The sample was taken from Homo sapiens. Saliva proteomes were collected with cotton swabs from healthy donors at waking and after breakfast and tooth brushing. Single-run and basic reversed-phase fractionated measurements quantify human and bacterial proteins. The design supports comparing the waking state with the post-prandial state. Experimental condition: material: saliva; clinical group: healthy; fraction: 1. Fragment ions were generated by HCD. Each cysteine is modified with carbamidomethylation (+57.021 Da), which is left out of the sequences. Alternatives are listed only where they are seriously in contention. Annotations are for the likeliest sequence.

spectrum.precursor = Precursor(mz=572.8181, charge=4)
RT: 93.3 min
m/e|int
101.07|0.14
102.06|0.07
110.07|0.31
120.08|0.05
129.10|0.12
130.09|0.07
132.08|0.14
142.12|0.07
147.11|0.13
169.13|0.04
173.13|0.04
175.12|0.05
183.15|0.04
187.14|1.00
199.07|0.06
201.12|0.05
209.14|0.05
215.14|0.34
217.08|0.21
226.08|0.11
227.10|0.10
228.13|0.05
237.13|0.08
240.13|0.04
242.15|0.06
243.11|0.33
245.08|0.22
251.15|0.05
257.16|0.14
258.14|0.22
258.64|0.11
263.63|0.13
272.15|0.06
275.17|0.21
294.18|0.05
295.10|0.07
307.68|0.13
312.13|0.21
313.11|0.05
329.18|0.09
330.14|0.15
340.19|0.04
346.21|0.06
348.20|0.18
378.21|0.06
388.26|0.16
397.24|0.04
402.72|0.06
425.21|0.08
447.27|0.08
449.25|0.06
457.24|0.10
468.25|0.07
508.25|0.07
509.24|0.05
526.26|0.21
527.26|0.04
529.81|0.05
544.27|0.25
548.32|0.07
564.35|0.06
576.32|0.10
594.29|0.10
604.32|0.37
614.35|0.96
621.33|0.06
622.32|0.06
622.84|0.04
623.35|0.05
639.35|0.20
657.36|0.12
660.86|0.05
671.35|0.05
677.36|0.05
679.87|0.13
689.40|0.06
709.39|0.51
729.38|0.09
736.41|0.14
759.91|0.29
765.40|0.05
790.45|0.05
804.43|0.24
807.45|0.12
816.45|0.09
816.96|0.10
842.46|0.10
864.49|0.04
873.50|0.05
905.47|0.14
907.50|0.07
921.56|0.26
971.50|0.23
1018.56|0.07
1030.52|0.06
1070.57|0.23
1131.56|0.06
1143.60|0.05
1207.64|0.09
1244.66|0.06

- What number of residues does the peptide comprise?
  The peptide is 20 residues long.

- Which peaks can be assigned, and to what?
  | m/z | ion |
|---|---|
| 147.11 | y1 +K |
| 275.17 | y2 +Q |
| 388.26 | y3 +I |
| 614.35 | y5 +PE |
| 307.68 | y5 2+ |
| 729.38 | y6 +D |
| 842.46 | y7 +I |
| 971.50 | y8 +E |
| 1070.57 | y9 +V |
| 1207.64 | y10 +H |
| 604.32 | y10 2+ |
| 660.86 | y11 2+ +L |
| 709.39 | y12 2+ +P |
| 759.91 | y13 2+ +T |
| 816.45 | y14 2+ +L |
| 215.14 | b2 +TI |
| 329.18 | b3 +N |
| 457.24 | b4 +Q |
| 544.27 | b5 +S |
| 657.36 | b6 +L |
| 129.10 | y1-H2O |
| 130.09 | y1-NH3 |
| 257.16 | y2-H2O |
| 258.14 | y2-NH3 |
| 807.45 | y14-H2O 2+ |
| 864.49 | y15-NH3 2+ |
| 907.50 | y16-H2O 2+ |
| 526.26 | b5-H2O |
| 639.35 | b6-H2O |
| 187.14 | a2 |
| 173.13 | internal SL-CO |
| 201.12 | internal SL |
| 209.14 | internal HV-CO |
| 227.10 | internal PE |
| 228.13 | internal IN |
| 237.13 | internal HV |
| 242.15 | internal IQ |
| 243.11 | internal NQ |
| 251.15 | internal LH |
| 312.13 | internal NQS-H2O |
| 330.14 | internal NQS |
| 340.19 | internal PEI |
| 348.20 | internal PLH |
| 447.27 | internal PLHV |
| 449.25 | internal TPLH |
| 468.25 | internal PEIQ |
| 576.32 | internal PLHVE |
| 689.40 | internal PLHVEI |
| 101.07 | immonium Q |
| 102.06 | immonium E |
| 110.07 | immonium H |
| 816.96 | y14 2+ iso1 |

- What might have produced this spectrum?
  - TINQSLLTPLHVEIDPEIQK (high)

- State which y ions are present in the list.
  y1, y2, y3, y5, y6, y7, y8, y9, y10, y11, y12, y13 and y14.

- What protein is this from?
  Keratin, type II cytoskeletal 4 (KRT4, P19013), residues 113 to 132.

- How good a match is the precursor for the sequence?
  Using the theoretical m/z of 572.8179, one obtains an error of +0.4 ppm.